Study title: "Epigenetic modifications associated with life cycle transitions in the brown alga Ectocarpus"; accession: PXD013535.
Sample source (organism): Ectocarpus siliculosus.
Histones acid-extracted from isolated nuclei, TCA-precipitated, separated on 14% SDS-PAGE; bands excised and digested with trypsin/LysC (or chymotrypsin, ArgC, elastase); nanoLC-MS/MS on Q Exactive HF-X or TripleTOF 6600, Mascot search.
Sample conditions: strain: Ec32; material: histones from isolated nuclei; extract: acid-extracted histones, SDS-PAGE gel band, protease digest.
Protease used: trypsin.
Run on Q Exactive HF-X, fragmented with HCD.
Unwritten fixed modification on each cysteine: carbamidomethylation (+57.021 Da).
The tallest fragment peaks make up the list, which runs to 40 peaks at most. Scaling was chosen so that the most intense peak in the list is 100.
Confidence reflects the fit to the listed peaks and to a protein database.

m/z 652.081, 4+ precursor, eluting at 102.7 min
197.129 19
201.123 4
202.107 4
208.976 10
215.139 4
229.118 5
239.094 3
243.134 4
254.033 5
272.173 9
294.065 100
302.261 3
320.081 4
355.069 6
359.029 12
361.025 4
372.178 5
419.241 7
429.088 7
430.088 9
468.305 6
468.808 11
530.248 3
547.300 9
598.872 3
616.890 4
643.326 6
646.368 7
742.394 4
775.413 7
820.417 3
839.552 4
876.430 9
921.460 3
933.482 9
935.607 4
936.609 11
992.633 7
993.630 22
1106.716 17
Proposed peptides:
1) SAIEELVVELETSSGQGTEVQFPR (confidence 0.90)
Chemical formula: C112H181N29O42 | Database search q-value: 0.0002 | Protein's organism: Ectocarpus siliculosus | Neutral mass: 2604.295 Da
What each peak is:
933.482 y8
547.300 y4
272.173 y2
775.413 y6
646.368 y5
419.241 y3
643.326 b6
742.394 b7
530.248 b5